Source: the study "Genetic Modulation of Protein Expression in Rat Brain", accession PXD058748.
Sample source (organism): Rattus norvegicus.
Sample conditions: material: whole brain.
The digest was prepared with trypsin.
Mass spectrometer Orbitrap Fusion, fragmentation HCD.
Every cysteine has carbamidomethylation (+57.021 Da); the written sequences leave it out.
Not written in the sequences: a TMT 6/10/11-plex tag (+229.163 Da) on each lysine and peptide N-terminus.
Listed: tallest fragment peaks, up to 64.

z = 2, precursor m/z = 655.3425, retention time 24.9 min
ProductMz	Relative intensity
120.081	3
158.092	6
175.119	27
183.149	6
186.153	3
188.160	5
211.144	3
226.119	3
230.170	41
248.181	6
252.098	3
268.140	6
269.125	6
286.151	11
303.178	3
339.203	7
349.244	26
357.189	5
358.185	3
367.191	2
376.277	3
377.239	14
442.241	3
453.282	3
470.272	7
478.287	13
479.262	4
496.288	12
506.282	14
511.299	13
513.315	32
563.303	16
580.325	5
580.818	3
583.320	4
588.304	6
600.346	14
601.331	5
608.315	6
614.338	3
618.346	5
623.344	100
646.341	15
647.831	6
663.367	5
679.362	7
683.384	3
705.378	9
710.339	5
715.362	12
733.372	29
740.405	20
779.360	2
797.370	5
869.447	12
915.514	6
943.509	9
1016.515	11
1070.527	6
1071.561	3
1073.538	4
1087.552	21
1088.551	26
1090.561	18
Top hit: FEGM[+15.9949]SPLQR, probability 0.99
Modifications: oxidation on M4
Molecular formula: C54[13C]4H93N14[15N]O17S
Theoretical neutral mass: 1308.6699 Da
Mass error: +0.4 ppm
Matched intensity: 64%
Backbone bonds with an ion: 7 of 8
Protein's organism: Rattus norvegicus
Precursor neutral mass: 1308.670 Da
Identified fragments:
175.119 y1
303.178 y2
513.315 y4
600.346 y5
377.239 b1
506.282 b2
563.303 b3
710.339 b4
797.370 b5
158.092 y1-NH3
286.151 y2-NH3
496.288 y4-NH3
583.320 y5-NH3
683.384 y6-CH4SO
740.405 y7-CH4SO
869.447 y8-CH4SO
733.372 b5-CH4SO
779.360 b5-H2O
943.509 b7-CH4SO
1071.561 b8-CH4SO
349.244 a1
478.287 a2
623.344 p-CH4SO++
646.341 p-H2O++
339.203 internal PLQ
120.081 F immonium
230.170 intact tag